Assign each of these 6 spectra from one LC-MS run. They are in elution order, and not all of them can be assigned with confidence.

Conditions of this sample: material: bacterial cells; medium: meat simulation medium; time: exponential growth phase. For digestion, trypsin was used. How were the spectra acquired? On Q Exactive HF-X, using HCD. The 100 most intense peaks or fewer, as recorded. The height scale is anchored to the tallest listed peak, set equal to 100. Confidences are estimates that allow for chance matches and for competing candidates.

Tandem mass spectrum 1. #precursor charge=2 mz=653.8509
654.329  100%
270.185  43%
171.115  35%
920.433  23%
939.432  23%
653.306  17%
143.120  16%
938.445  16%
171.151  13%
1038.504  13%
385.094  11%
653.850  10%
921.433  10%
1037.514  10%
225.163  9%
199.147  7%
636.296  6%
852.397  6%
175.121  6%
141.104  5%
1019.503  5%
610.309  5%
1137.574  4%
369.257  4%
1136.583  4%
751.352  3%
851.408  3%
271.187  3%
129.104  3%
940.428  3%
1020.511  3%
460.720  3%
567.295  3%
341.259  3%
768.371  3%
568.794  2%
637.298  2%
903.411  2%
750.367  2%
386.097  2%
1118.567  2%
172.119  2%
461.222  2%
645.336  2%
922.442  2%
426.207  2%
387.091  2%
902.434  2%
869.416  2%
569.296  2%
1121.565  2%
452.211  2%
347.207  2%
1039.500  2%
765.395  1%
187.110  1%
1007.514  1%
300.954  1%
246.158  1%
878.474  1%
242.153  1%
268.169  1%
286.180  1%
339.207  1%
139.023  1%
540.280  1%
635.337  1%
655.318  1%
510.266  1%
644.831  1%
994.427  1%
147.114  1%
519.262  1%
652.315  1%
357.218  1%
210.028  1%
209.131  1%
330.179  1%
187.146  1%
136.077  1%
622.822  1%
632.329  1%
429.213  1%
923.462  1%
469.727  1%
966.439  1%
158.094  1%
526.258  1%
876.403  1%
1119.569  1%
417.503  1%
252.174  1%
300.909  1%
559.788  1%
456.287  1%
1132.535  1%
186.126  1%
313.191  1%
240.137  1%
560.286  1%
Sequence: AVVVST[Dehydrated]NSGYTAR (confidence 75%) or AVVVS[Dehydrated]TNSGYTAR (confidence 10%)
Organism: Leuconostoc gelidum
Marked peaks for the leading candidate: Imm-Y = 136.077, a2 = 143.120, y1-NH3 = 158.094, b2 = 171.115, internal VV-CO = 171.151, b2 13C = 172.119, y1 = 175.121, internal VS = 187.110, internal VV = 199.147, y2 = 246.158, b3-H2O = 252.174, internal VVS-H2O = 268.169, b3 = 270.185, b3 13C = 271.187, internal VVS = 286.180, y3-NH3 = 330.179, a4 = 341.259, y3 = 347.207, b4 = 369.257, y8 2+ = 426.207, b5 = 456.287, y9-H2O 2+ = 460.720, y9-H2O 2+ 13C = 461.222, y9 2+ = 469.727, y4 = 510.266, y10 2+ = 519.262, y11-H2O 2+ = 559.788, y11-H2O 2+ 13C = 560.286, y5 = 567.295, y11 2+ = 568.794, y11 2+ 13C = 569.296, prec-NH3 2+ = 645.336, prec 2+ = 653.850, y7-H2O = 750.367, y7-NH3 = 751.352, y7 = 768.371, y8 = 851.408, y9-H2O = 920.433, y9-H2O 13C = 921.433, y9-H2O 13C2 = 922.442, y9 = 938.445, y10-H2O = 1019.503, y10-H2O 13C = 1020.511, y10 = 1037.514, y11-H2O = 1118.567, y11-H2O 13C = 1119.569, y11 = 1136.583

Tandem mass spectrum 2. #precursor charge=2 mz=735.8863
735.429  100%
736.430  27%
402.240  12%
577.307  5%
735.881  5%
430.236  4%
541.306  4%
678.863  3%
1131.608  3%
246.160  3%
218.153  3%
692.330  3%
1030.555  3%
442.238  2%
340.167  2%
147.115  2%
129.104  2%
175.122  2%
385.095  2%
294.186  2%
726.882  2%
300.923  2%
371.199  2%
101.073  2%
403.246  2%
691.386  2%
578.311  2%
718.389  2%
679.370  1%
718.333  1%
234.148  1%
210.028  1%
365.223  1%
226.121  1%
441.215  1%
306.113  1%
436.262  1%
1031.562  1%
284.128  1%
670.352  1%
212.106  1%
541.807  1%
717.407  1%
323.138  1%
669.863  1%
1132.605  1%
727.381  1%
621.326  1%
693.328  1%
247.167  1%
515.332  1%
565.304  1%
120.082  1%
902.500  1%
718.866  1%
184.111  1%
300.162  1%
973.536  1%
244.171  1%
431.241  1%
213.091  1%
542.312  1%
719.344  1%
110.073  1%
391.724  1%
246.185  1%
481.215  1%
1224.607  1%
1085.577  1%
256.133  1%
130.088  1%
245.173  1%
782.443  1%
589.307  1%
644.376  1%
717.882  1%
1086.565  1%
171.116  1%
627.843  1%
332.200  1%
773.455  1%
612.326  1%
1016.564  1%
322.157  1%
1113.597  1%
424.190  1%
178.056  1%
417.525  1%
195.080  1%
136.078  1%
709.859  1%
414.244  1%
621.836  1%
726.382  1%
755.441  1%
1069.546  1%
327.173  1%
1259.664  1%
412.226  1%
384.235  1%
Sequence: unknown

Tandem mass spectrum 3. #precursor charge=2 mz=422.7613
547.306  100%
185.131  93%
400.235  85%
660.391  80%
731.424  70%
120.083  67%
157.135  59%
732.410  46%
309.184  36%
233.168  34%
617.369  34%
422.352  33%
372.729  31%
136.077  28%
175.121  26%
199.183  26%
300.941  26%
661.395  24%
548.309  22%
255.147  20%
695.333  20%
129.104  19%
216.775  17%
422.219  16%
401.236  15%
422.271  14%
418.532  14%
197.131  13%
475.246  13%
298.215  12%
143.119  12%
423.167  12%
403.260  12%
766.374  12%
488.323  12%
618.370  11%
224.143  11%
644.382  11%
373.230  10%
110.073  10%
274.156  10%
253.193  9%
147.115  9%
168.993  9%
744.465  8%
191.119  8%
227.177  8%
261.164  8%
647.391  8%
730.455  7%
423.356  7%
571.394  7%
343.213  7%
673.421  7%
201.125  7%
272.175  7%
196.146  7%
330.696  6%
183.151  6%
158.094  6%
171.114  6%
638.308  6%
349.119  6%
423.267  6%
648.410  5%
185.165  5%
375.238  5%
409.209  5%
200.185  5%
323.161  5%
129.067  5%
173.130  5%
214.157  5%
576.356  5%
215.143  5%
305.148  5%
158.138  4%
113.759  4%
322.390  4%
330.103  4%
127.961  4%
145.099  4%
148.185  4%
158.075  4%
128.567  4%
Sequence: IALFGAPR (confidence 99%)
Precursor error: +13.5 ppm
Marked peaks: Imm-F = 120.083, internal GA = 129.067, a2 = 157.135, y1-NH3 = 158.094, a2 13C = 158.138, y1 = 175.121, b2 = 185.131, internal LF-CO = 233.168, y2-NH3 = 255.147, internal LF = 261.164, y2 = 272.175, y5 2+ = 274.156, b3 = 298.215, y6 2+ = 330.696, y3 = 343.213, y4 = 400.235, y4 13C = 401.236, y5 = 547.306, y5 13C = 548.309, y6 = 660.391, y6 13C = 661.395, y7 = 731.424

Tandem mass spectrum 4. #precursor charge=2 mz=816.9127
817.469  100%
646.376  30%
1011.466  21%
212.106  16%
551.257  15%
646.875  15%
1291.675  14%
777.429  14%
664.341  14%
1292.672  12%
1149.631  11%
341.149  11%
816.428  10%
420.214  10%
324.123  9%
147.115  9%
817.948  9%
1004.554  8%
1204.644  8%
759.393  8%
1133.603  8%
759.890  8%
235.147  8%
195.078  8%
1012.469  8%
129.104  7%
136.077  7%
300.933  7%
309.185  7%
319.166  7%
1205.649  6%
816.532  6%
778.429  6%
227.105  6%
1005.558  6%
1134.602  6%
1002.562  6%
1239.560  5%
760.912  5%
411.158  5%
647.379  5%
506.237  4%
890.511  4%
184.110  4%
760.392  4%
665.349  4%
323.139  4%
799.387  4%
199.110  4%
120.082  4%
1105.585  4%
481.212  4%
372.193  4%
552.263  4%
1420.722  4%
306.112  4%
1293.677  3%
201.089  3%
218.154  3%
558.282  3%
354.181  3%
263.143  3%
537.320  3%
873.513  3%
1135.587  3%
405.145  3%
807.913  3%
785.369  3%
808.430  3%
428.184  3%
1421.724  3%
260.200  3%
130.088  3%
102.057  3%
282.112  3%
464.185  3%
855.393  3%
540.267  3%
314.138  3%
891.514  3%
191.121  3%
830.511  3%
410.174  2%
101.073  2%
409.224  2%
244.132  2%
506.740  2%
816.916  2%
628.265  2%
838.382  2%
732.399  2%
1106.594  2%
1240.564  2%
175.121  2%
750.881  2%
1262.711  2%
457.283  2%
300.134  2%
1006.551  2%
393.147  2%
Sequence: NPESAENIIIMTGDK isolated at M+1 (confidence 99%)
Organism: Leuconostoc gelidum
Marked peaks: Imm-E = 102.057, y1-H2O = 129.104, y1-NH3 = 130.088, y1 = 147.115, a2 = 184.110, b2-NH3 = 195.078, internal PE-CO = 199.110, internal AE = 201.089, b2 = 212.106, internal PE = 227.105, y2-H2O = 244.132, internal PES = 314.138, y3 = 319.166, b3-H2O = 323.139, b3-NH3 = 324.123, b3 = 341.149, b4-H2O = 410.174, b4-NH3 = 411.158, y4 = 420.214, b4 = 428.184, b5-H2O = 481.212, y5 = 551.257, y5 13C = 552.263, b6 = 628.265, y6 = 664.341, y6 13C = 665.349, y14-NH3 2+ = 750.881, y14 2+ = 759.393, y14 2+ 13C = 759.890, y14 2+ 13C2 = 760.392, y7 = 777.429, y7 13C = 778.429, b8 = 855.393, y8 = 890.511, y8 13C = 891.514, y9 = 1004.554, y9 13C = 1005.558, y10 = 1133.603, y10 13C = 1134.602, y11 = 1204.644, y11 13C = 1205.649, y12 = 1291.675, y12 13C = 1292.672, y12 13C2 = 1293.677, y13 = 1420.722, y13 13C = 1421.724

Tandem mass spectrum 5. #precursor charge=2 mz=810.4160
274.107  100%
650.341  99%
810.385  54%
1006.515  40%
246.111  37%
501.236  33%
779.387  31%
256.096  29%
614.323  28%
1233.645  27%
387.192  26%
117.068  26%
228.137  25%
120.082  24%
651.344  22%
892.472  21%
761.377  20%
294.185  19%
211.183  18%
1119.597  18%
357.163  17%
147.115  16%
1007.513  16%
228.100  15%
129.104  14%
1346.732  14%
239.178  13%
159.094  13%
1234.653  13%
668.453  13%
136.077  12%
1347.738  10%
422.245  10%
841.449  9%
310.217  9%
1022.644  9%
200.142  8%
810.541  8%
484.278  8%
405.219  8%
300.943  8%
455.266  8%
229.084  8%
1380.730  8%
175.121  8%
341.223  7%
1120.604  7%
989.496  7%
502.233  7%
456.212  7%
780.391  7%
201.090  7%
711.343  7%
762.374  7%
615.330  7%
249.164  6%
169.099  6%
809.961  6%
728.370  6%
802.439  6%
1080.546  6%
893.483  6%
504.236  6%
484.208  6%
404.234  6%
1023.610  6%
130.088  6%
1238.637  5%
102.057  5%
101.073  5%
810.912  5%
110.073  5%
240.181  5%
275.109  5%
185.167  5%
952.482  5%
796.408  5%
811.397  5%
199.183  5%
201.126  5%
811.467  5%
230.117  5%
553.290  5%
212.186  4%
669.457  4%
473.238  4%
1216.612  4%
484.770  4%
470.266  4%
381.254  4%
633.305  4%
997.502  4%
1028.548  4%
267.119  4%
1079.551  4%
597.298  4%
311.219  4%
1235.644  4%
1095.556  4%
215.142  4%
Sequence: [Carbamidomethyl]-SELNLNIEPMQFK (confidence 60%) or SE[Carbamidomethyl]LNLNIEPMQFK (confidence 10%)
Marked peaks for the leading candidate: Imm-Q = 101.073, Imm-E = 102.057, a1 = 117.068, Imm-F = 120.082, y1-H2O = 129.104, y1-NH3 = 130.088, y1 = 147.115, internal LN-CO = 200.142, internal LN = 228.137, a2 = 246.111, b2-H2O = 256.096, b2 = 274.107, b2 13C = 275.109, y2 = 294.185, internal LNL = 341.223, internal PMQ = 357.163, b3 = 387.192, y3-H2O = 404.234, y3-NH3 = 405.219, y3 = 422.245, internal LNLN = 455.266, internal ELNL = 470.266, a4 = 473.238, b4-NH3 = 484.208, b4 = 501.236, internal PMQF = 504.236, y4 = 553.290, b5-NH3 = 597.298, b5 = 614.323, b5 13C = 615.330, y5 = 650.341, y5 13C = 651.344, b6-NH3 = 711.343, b6 = 728.370, y6-H2O = 761.377, y6-H2O 13C = 762.374, y6 = 779.387, y6 13C = 780.391, b7 = 841.449, y7 = 892.472, y7 13C = 893.483, b8-H2O = 952.482, y8-NH3 = 989.496, y8 = 1006.515, y8 13C = 1007.513, y9 = 1119.597, y9 13C = 1120.604, y10-NH3 = 1216.612, y10 = 1233.645, y10 13C = 1234.653, y11 = 1346.732, y11 13C = 1347.738

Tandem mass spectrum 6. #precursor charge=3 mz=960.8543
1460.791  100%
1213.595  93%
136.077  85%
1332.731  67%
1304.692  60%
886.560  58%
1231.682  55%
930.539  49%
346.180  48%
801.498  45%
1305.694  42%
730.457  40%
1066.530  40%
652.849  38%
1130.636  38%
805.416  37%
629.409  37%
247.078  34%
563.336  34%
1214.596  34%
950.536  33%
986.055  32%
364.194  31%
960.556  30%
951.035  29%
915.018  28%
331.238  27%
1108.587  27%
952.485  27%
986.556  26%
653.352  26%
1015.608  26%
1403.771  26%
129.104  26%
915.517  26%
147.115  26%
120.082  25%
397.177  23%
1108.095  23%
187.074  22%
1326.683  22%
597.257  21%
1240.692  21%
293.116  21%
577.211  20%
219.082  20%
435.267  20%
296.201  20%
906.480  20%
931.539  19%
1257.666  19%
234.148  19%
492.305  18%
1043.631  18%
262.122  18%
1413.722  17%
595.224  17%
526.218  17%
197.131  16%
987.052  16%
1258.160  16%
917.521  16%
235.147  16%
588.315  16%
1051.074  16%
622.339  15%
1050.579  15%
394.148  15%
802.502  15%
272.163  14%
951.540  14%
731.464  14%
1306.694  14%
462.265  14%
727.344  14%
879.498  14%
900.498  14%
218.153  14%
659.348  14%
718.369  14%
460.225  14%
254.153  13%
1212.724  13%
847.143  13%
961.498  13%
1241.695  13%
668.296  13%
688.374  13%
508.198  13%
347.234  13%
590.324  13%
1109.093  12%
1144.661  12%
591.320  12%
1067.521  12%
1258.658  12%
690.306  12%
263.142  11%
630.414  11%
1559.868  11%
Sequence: GLTLNYGVVPVVYEAPSTIDEM[Oxidation]IALAK isolated at M+1 (confidence 90%)
Organism: Leuconostoc gelidum
Marked peaks: y1-H2O = 129.104, Imm-Y = 136.077, y1 = 147.115, y2 = 218.153, b3-H2O = 254.153, b3 = 272.163, y3 = 331.238, y12 2+ = 652.849, y12 2+ 13C = 653.352, y13 2+ = 688.374, b9-NH3 = 900.498, y8 = 906.480, b9 = 917.521, b12 = 1212.724, y12-CH4SO = 1240.692, y12-CH4SO 13C = 1241.695, y12 = 1304.692, y12 13C = 1305.694, y12 13C2 = 1306.694